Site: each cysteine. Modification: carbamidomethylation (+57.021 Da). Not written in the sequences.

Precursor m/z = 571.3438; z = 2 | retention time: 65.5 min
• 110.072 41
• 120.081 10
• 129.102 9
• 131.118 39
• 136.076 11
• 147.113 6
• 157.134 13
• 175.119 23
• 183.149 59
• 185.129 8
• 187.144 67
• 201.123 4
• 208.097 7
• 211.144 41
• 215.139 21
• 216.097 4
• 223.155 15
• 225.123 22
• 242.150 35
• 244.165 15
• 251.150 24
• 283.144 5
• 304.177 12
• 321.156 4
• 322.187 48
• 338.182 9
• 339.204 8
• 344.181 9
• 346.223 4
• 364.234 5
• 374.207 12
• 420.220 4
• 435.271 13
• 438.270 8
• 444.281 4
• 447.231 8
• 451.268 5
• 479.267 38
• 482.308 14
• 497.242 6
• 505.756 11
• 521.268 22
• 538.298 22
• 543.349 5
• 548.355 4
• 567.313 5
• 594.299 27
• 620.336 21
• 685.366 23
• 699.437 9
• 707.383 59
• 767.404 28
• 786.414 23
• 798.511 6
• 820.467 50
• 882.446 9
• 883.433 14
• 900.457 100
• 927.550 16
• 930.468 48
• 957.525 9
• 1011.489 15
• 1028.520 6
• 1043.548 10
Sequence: TIEVGVVTVPK (0.90)
Modifications: none | Formula: C52H92N12O16 | Theoretical neutral mass: 1140.6754 Da | Error: -2.1 ppm | Explained intensity: 13% | Cleavages seen: 7 of 10 | Order not fixed by the main ion series: T1-I2, G5-V6, T8-V9
Annotated peaks: 187.144 (a2), 215.139 (b2), 927.550 (y9), 244.165 (y2), 344.181 (b3), 129.102 (y1-H2O), 699.437 (y7), 798.511 (y8), 147.113 (y1), 543.349 (y5), 444.281 (y4)
Further peaks fit a co-eluting peptide: PLYFVTASSR/2 at m/z 570.81, with 175.119 (y1), 211.144 (b2), 374.207 (b3), 420.220 (y4), 521.268 (y5), 620.336 (y6), 767.404 (y7), 930.468 (y8), 1043.548 (y9)

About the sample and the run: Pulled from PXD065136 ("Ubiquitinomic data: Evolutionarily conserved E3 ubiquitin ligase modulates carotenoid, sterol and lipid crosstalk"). Sample: Phaffia rhodozyma. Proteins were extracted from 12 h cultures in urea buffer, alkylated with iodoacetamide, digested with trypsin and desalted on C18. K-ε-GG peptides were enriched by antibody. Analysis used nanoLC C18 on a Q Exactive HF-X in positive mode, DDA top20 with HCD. Conditions of this sample: strain: CBS 6938; material: cells; time: 12 h culture; extract: K-ε-GG ubiquitin remnant peptide enrichment. The digestion used trypsin. How were the spectra acquired? On Q Exactive HF-X, using HCD.